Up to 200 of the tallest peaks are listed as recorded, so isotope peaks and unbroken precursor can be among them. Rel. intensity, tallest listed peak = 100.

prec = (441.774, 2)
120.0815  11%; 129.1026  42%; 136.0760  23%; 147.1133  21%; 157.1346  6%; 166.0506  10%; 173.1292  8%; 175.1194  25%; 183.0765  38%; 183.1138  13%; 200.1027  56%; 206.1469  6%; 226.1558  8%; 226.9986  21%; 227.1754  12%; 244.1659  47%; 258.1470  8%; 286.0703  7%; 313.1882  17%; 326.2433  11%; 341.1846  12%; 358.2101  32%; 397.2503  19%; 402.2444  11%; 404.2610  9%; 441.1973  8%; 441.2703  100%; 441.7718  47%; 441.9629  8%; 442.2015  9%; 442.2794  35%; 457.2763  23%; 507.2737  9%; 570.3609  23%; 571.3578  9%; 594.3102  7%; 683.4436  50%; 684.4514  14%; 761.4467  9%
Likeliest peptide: AQLLVNPK 0.99
Modified residues: none
Theoretical neutral mass: 881.5335 Da
Intensity explained: 55%
Bond coverage: 6 of 7
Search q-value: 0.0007
Taxon: Homo sapiens
Residues the ladder does not order: A1-Q2
What each peak is:
- y1-H2O, 129.1026
- y1, 147.1133
- b2-NH3, 183.0765
- b2, 200.1027
- y2-H2O, 226.1558
- int(LL), 227.1754
- y2, 244.1659
- b3, 313.1882
- int(LLV), 326.2433
- y3-NH3, 341.1846
- y3, 358.2101
- precursor(2+), 441.7718
- y4, 457.2763
- y5, 570.3609
- y6, 683.4436
- y6 isotope, 684.4514

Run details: Taxon: Homo sapiens. Digested with trypsin. Instrument: Orbitrap Exploris 480 (fragmentation by HCD).